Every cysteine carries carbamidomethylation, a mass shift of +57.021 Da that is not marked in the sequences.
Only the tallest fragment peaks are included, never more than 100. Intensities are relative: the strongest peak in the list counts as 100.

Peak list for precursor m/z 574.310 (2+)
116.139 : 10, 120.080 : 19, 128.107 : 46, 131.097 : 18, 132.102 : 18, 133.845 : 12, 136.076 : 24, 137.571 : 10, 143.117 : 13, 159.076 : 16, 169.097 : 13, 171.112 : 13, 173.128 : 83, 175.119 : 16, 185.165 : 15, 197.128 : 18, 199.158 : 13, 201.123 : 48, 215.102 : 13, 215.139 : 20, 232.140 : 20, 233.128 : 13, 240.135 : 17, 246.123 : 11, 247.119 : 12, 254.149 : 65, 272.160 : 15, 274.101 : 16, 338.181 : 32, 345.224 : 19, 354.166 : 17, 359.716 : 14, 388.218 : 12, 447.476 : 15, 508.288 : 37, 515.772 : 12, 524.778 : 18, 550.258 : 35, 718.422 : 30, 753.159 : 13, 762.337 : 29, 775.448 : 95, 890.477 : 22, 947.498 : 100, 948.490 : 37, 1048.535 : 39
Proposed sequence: VTGN[+0.9840]GPIYLGR
How sure: 0.50
Alternatives: VTGN[+0.9840]GPIYIGR 0.50
Leucine and isoleucine cannot be told apart here.
Measured neutral mass: 1146.605 Da
Interpreted peaks for the first candidate:
175.119  y1
232.140  y2
345.224  y3
508.288  y4
718.422  y6
359.716  y6²⁺
775.448  y7
890.477  y8
947.498  y9
1048.535  y10
524.778  y10²⁺
201.123  b2
515.772  y10-H2O²⁺
240.135  b3-H2O
173.128  a2
143.117  int(LG-CO)
159.076  int(TG)
171.112  int(LG)
274.101  int(TGN[+0.9840])
136.076  Y immonium

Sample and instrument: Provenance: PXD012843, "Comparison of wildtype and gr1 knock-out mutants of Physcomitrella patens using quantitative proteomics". The sample under study is from Physcomitrium patens. The sample: material: protonema; treatment: high light; time: 1 h; mixed genotypes: wild type background (plastid roGFP2 sensor line) and gr1 knockout. The digest was prepared with trypsin. Measured on Q Exactive (HCD).